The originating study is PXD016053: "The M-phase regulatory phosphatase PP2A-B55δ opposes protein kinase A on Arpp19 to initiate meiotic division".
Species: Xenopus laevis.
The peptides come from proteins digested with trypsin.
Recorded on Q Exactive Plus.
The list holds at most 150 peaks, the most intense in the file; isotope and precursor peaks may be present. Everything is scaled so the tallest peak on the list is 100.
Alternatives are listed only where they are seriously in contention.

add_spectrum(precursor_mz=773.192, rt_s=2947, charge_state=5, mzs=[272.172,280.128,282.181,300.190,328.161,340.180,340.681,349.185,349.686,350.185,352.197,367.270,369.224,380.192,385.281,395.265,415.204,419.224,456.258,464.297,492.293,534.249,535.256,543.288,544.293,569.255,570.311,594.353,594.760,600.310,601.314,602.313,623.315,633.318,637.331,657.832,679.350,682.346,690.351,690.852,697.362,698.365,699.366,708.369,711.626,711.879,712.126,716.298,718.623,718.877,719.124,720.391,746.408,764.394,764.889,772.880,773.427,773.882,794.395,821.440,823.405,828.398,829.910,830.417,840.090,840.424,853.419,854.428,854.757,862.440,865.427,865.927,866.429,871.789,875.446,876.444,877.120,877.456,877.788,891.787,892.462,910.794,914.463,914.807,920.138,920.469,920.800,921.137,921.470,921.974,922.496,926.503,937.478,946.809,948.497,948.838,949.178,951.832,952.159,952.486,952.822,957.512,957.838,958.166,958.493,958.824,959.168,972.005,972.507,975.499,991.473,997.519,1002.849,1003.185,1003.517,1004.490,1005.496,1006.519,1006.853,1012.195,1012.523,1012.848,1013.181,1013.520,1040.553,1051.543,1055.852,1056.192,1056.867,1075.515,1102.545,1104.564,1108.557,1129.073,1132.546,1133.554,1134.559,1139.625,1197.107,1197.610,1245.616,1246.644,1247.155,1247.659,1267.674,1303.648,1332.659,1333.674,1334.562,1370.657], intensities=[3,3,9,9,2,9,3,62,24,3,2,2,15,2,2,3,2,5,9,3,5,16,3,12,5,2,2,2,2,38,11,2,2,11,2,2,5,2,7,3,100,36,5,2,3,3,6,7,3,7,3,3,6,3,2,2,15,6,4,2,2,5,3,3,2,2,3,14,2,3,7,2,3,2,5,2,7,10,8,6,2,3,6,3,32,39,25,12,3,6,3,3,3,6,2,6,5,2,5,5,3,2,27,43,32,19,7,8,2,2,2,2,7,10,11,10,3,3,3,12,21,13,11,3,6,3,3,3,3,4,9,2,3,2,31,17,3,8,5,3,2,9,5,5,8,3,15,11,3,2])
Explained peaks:
* 272.172 = y2+ +PR
* 369.224 = y3+ +P
* 456.258 = y4+ +S
* 543.288 = y5+ +S
* 600.310 = y6+ +G
* 697.362 = y7+ +P
* 349.185 = y7++
* 828.398 = y8+ +M
* 991.473 = y9+ +Y
* 1104.564 = y10+ +L
* 1370.657 = y12+ +HE
* 492.293 = b5+
* 708.369 = b7+ +TD
* 821.440 = b8+ +L
* 922.496 = b9+ +T
* 1051.543 = b10+ +E
* 829.910 = b15++
* 865.427 = b16++ +A
* 921.974 = b17++ +L
* 1197.107 = b22++
* 1246.644 = b23++ +V
* 877.120 = b24+++ +H
* 920.138 = b25+++ +E
* 957.838 = b26+++ +L
* 1012.195 = b27+++ +Y
* 1055.852 = b28+++ +M
* 352.197 = y3-NH3+
* 679.350 = y7-H2O+
* 340.180 = y7-H2O++
* 690.351 = b7-H2O+
* 464.297 = a5+
* 380.192 = int(HEL)
* 340.681 = y7-H2O++ isotope
* 349.686 = y7++ isotope
* 350.185 = y7++ 2nd isotope
* 544.293 = y5+ isotope
* 601.314 = y6+ isotope
* 602.313 = y6+ 2nd isotope
* 698.365 = y7+ isotope
* 699.366 = y7+ 2nd isotope
* 830.417 = b15++ isotope
* 865.927 = b16++ isotope
* 866.429 = b16++ 2nd isotope
* 877.456 = b24+++ isotope
* 877.788 = b24+++ 2nd isotope
* 920.469 = b25+++ isotope
* 920.800 = b25+++ 2nd isotope
* 921.137 = b25+++ 3rd isotope
* 958.166 = b26+++ isotope
* 958.493 = b26+++ 2nd isotope
* 958.824 = b26+++ 3rd isotope
* 1012.523 = b27+++ isotope
* 1012.848 = b27+++ 2nd isotope
* 1013.181 = b27+++ 3rd isotope
* 1056.192 = b28+++ isotope
* 1197.610 = b22++ isotope
* 1247.155 = b23++ isotope
* 1247.659 = b23++ 2nd isotope
Suggested sequence: VVVGHTDLTEVQNEHALVINSHVHELYMPGSSPPR
Probability correct: 99%
Chemical formula: C169H265N49O53S | Bonds covered: 20 of 34 | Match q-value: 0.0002 | Order taken from the database: V1-H5, T6-D7, V11-H15, V18-H22, P34-R35
Further peaks fit a co-eluting peptide: LVSIGAEEIVDGNTK [z=2] - b3+ 300.190, y4+ 419.224, y5+ 534.249, y6+ 633.318, y7+ 746.408, y8+ 875.446, y9+ 1004.490, y11+ 1132.546, y13+ 1332.659